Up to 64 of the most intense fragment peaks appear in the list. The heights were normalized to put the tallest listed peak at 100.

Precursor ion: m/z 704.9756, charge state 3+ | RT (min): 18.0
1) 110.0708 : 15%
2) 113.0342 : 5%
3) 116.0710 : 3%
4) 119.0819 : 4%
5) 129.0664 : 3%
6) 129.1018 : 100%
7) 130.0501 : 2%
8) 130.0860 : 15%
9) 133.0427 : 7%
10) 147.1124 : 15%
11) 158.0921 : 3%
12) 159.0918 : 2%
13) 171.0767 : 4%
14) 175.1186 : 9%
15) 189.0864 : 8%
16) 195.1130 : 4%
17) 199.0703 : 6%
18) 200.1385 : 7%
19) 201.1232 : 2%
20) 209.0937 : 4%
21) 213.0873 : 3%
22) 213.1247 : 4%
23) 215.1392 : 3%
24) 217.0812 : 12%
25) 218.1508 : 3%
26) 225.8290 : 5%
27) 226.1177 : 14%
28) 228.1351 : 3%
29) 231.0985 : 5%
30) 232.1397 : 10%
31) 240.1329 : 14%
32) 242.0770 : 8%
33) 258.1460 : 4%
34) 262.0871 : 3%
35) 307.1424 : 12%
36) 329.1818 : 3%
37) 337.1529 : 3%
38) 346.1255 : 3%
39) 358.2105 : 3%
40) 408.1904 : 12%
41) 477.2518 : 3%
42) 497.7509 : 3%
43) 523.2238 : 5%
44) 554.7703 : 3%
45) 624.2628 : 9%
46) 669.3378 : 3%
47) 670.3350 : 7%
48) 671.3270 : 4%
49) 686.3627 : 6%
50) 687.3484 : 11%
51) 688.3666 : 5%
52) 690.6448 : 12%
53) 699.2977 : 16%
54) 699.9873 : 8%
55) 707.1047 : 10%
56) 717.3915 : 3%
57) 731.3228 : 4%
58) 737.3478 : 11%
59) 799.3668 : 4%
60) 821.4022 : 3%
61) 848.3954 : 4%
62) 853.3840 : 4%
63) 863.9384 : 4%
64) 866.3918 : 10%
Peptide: unidentified

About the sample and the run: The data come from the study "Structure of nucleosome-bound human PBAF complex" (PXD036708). This one is from Homo sapiens. The sample: strain: Expi293F; material: purified recombinant PBAF complex bound to acetylated nucleosome; treatment: DSS cross-linking with ADP-BeF3. Protease: trypsin. How were the spectra acquired? On Q Exactive, using HCD.